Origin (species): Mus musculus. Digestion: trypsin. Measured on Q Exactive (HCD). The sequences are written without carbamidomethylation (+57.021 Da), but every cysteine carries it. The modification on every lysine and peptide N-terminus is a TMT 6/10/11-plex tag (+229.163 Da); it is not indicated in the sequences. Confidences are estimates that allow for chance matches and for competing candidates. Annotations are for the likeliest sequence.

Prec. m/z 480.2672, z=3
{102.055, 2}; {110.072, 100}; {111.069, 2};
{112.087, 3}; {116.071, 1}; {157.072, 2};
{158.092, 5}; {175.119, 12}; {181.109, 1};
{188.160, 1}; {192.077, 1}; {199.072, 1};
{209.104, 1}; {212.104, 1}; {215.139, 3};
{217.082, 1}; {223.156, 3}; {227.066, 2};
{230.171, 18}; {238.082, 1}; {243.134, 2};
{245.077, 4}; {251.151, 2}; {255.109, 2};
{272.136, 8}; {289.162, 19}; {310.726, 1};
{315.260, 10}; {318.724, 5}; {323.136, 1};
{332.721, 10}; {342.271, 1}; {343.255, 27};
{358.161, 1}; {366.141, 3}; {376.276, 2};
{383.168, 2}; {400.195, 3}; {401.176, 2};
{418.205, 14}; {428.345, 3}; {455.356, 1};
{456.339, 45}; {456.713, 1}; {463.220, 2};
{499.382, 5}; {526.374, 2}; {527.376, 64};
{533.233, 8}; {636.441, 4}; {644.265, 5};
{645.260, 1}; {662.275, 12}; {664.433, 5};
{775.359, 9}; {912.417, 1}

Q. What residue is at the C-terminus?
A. R, arginine.

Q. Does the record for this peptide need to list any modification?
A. No, nothing to report.

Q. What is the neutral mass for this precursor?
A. Neutral mass: 1437.780 Da; formula: (m/z − 1.00728) × 3.

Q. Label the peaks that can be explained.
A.
- y1 +R, 175.119
- y2 +N, 289.162
- y3 +E, 418.205
- y4 +D, 533.233
- y5 +E, 662.275
- y6 +L, 775.359
- y7 +H, 912.417
- y7²⁺, 456.713
- b1 +I, 343.255
- b2 +L, 456.339
- b3 +A, 527.376
- b4 +H, 664.433
- b4²⁺, 332.721
- y1-NH3, 158.092
- y2-NH3, 272.136
- y3-H2O, 400.195
- y3-NH3, 401.176
- y5-H2O, 644.265
- a1, 315.260
- a2, 428.345
- a3, 499.382
- a4, 636.441
- AH-CO internal, 181.109
- AH internal, 209.104
- LE-CO internal, 215.139
- ED-CO internal, 217.082
- HL-CO internal, 223.156
- ED-H2O internal, 227.066
- LE internal, 243.134
- ED internal, 245.077
- HL internal, 251.151
- LED internal, 358.161
- immonium E, 102.055
- immonium H, 110.072
- immonium R-NH3, 112.087
- whole tag, 230.171

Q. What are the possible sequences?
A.
  ILAHLEDENR [near certain]

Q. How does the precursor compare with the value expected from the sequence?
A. Calculation gives m/z 480.2666, hence an error of +1.3 ppm.

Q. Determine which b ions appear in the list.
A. b1, b2, b3 and b4.